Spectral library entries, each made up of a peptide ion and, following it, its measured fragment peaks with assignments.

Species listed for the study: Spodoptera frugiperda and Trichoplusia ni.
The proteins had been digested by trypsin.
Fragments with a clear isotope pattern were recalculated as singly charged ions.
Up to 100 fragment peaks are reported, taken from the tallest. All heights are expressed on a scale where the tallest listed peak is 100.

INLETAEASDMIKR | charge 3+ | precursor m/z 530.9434
120.081 (4)
129.102 (5)
130.086 (3)
136.076 (12)
145.097 (5) <int(TA-CO)>
147.113 (10)
157.134 (2)
159.093 (3)
165.834 (2)
173.092 (17) <int(TA)>
173.129 (6)
175.120 (15) <y1>
178.208 (5)
178.309 (3)
183.113 (15)
185.165 (3)
199.180 (5)
200.140 (24) <a2>
201.087 (5) <int(AE)>
206.363 (3)
211.107 (12) <b2-NH3>
213.088 (3)
215.139 (10) <int(LE-CO)>
222.095 (2)
228.135 (61) <b2>
229.141 (3) <b2 M+1>
243.135 (11) <int(LE)>
246.179 (3)
267.118 (4)
284.124 (3) <int(ETA-H2O)>
286.928 (3)
296.197 (11)
302.135 (6) <int(ETA)>
303.213 (4) <y2>
340.150 (3)
344.185 (4)
350.692 (4)
357.179 (4) <int(NLE)>
372.222 (3)
413.165 (3)
416.301 (3) <y3>
425.240 (10)
456.293 (4)
484.291 (9)
510.267 (5)
510.762 (14) <y9²⁺>
547.341 (14) <y4>
616.826 (20)
617.313 (13)
633.834 (4)
651.346 (4)
662.367 (18) <y5>
673.344 (4) <y12-H2O²⁺>
673.874 (6)
696.335 (4)
698.154 (3)
715.365 (4)
730.865 (4)
746.352 (5)
749.398 (50) <y6>
766.374 (9)
820.436 (65) <y7>
835.395 (9)
859.390 (6)
893.419 (4)
931.469 (8) <y8-H2O>
931.477 (4)
949.477 (69) <y8>
1020.516 (42) <y9>
1022.547 (3)
1121.562 (100) <y10>
1250.607 (34) <y11>
1363.680 (10) <y12>
1477.734 (19) <y13>
Certainty: secure

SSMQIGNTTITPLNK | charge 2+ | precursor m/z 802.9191
120.080 (1)
129.102 (3) <y1-H2O>
130.087 (1) <y1-NH3>
140.135 (1)
147.113 (5) <y1>
149.073 (1)
159.113 (2)
175.119 (4)
178.210 (3)
185.165 (2)
187.108 (7)
209.038 (1)
214.157 (1)
229.119 (1)
235.076 (2)
242.149 (5)
243.146 (1) <y2-H2O>
244.092 (5)
246.145 (3)
260.107 (8)
260.196 (2)
261.155 (7) <y2>
282.182 (2)
288.101 (4) <b3-H2O>
300.192 (6)
323.138 (2)
357.176 (14)
364.118 (2)
370.247 (5)
371.231 (8)
383.173 (1)
388.256 (11)
412.180 (2)
415.219 (9)
432.246 (7)
434.172 (6) <b4>
470.268 (2)
471.293 (32) <y4>
482.244 (2)
503.285 (15)
525.267 (6)
540.263 (1)
543.277 (15)
547.253 (2) <b5>
572.343 (11) <y5>
594.302 (1)
611.345 (2)
616.370 (15)
628.362 (4)
656.362 (8)
685.435 (2) <y6>
699.387 (100)
757.391 (35)
785.448 (4)
786.458 (5) <y7>
787.485 (2)
793.392 (1)
793.918 (1) <prec-H2O²⁺>
869.425 (2)
887.515 (2) <y8>
925.511 (2)
983.525 (3)
1001.550 (2) <y9>
1058.584 (23) <y10>
1171.674 (6) <y11>
1240.624 (2)
1330.689 (2)
1411.585 (1)
Certainty: secure